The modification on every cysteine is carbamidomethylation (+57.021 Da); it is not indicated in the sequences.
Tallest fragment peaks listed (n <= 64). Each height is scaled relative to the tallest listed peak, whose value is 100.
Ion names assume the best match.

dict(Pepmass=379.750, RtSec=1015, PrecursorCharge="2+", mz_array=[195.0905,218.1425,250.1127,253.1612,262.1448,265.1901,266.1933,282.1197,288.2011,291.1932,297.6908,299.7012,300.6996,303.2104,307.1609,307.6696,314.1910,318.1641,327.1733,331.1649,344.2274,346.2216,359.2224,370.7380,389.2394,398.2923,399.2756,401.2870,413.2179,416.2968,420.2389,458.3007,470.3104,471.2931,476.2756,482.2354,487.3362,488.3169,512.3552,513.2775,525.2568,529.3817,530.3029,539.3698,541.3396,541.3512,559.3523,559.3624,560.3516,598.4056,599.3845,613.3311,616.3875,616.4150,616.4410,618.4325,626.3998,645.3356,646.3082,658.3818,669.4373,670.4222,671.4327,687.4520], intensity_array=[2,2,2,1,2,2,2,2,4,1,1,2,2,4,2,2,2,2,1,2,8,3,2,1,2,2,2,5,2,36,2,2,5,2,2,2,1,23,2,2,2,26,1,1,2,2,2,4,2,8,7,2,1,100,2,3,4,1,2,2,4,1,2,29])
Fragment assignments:
303.21: y2
416.30: y3
529.38: y4
265.19: y4++
616.42: y5
687.45: y6
344.23: y6++
399.28: y3-NH3
512.36: y4-NH3
598.41: y5-H2O
599.38: y5-NH3
299.70: y5-H2O++
669.44: y6-H2O
670.42: y6-NH3
297.69: b6-H2O++
370.74: prec-H2O++
470.31: int(SLLR)
Interpretation: AASLLRK
Confidence: 99%
PTMs: none | Monoisotopic mass: 757.4810 Da | Bond coverage: 5 of 6 | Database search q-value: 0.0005 | Protein match: 30S ribosomal protein S19e (NEF87_001162, A0ABY6HPQ3) | Location: 25-31 | Taxon: Candidatus Lokiarchaeum | Neutral mass: 757.485 Da | Residues the ladder does not order: R6-K7

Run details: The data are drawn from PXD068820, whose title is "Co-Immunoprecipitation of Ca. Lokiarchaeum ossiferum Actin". The biological material was derived from Candidatus Lokiarchaeum ossiferum. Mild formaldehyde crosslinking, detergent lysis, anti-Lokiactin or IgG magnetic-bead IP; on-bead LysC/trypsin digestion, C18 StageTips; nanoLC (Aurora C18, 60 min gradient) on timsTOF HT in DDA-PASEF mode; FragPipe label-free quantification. Sample conditions: material: formaldehyde-crosslinked cell lysate; treatment: anti-Lokiactin antibody pull-down; extract: immunoprecipitation, on-bead digest. Proteins were digested with trypsin. The experiment used timsTOF HT as its mass spectrometer.